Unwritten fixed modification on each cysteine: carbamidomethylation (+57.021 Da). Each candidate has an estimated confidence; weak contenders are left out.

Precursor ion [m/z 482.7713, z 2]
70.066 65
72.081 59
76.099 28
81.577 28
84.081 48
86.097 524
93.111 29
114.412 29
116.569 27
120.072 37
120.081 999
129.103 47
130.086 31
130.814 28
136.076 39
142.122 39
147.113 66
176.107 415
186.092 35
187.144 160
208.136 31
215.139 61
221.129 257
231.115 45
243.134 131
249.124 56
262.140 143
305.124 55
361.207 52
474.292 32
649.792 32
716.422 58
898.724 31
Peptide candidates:
* FTLELVDK, almost certain, 99%
Modifications: none | Molecular formula: C45H73N9O14 | Precursor error: +0.4 ppm | Explained intensity: 74% | Bonds covered: 5 of 7 | Protein match: Leukotriene A-4 hydrolase homolog (SMACR_09169, A0A8S9A0X3) | Protein's organism: Sordaria macrospora | Neutral mass: 963.528 Da
Annotation: 72.081 [immonium V] | 84.081 [immonium K-NH3] | 86.097 [immonium L/I] | 120.081 [immonium F] | 129.103 [y1-H2O] | 130.086 [y1-NH3] | 147.113 [y1] | 187.144 [internal TL-CO] | 215.139 [internal TL] | 221.129 [a2] | 231.115 [b2-H2O] | 243.134 [internal LE] | 249.124 [b2] | 262.140 [y2] | 361.207 [y3] | 474.292 [y4] | 716.422 [y6]

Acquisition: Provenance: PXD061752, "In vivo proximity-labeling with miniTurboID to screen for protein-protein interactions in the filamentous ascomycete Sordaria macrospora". Derived from Sordaria macrospora. Cleaved with trypsin. Acquisition instrument: Q Exactive HF. Charge deconvolution was applied to those fragments whose charge was readable.